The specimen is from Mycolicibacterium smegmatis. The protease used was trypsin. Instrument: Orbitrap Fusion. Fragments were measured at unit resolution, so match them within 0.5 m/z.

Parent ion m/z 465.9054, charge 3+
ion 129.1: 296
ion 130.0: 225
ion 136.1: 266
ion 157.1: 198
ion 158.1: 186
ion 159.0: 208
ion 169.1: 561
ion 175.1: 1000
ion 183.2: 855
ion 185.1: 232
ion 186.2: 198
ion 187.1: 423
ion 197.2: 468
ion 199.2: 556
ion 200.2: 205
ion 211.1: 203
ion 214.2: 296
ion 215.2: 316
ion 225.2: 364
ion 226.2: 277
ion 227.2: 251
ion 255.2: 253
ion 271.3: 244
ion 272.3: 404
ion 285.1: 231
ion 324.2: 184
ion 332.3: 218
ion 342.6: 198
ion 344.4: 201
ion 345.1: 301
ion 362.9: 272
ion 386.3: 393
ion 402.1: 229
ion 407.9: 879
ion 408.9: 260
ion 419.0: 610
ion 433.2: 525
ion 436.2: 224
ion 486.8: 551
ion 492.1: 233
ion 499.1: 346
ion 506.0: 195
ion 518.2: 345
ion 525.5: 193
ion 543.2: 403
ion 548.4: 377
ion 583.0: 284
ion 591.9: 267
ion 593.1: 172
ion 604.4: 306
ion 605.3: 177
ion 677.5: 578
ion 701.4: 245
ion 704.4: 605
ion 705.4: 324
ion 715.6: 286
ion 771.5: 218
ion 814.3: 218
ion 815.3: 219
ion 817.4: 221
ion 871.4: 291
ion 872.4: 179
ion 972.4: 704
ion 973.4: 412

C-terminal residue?
Arginine, written R.

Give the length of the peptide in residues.
Residue count: 12.

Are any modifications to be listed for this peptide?
No reportable modification.

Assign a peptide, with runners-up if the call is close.
VNPLTGHEEFPR, high

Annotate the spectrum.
{"y1 +R": 175.1, "y2 +P": 272.3, "y4 +EF": 548.4, "y5 +E": 677.5, "y6 +H": 814.3, "y6(2+)": 407.9, "y7 +G": 871.4, "y7(2+)": 436.2, "y8 +T": 972.4, "y8(2+)": 486.8, "y9(2+) +L": 543.2, "y10(2+) +P": 591.9, "y11(3+) +N": 433.2, "b2 +VN": 214.2, "b5 +PLT": 525.5, "y1-H2O": 157.1, "y2-NH3": 255.2, "b7-H2O": 701.4, "y7 13C": 872.4, "y8 13C": 973.4}

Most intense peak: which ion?
The ion observed at m/z 175.1 is y1. It represents the last residue (R), charge 1+.

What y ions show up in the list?
y1, y2, y4, y5, y6, y7, y8, y9, y10 and y11.

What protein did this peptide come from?
NAD(+) diphosphatase (MSMEG_1946, A0QTS4), residues 156 to 167.